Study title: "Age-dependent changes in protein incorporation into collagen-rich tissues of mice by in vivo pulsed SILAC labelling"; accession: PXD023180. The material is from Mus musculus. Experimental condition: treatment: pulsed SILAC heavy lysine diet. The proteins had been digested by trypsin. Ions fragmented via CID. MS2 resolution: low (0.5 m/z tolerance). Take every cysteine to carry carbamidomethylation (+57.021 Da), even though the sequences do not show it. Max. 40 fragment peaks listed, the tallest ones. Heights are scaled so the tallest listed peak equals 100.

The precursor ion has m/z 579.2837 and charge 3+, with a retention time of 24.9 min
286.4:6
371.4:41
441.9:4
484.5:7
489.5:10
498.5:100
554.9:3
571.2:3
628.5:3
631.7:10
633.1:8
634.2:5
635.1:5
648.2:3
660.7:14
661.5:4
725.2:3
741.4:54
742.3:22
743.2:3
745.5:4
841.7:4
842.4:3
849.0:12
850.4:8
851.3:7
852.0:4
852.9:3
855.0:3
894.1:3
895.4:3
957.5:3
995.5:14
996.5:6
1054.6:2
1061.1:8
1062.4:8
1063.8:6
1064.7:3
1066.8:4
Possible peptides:
#1 GARGEP(ox)GPSGLP(ox)GPP(ox)GER, probability 0.35
Observed mass: 1734.829 Da
Ions assigned: 498.5 [b11(2+)] | 741.4 [y7] | 371.4 [y7(2+)] | 742.3 [y7 isotope] | 995.5 [b11] | 489.5 [b11-H2O(2+)] | 631.7 [b14(2+)] | 996.5 [b11 isotope] | 441.9 [b10(2+)] | 628.5 [y6] | 571.2 [y5]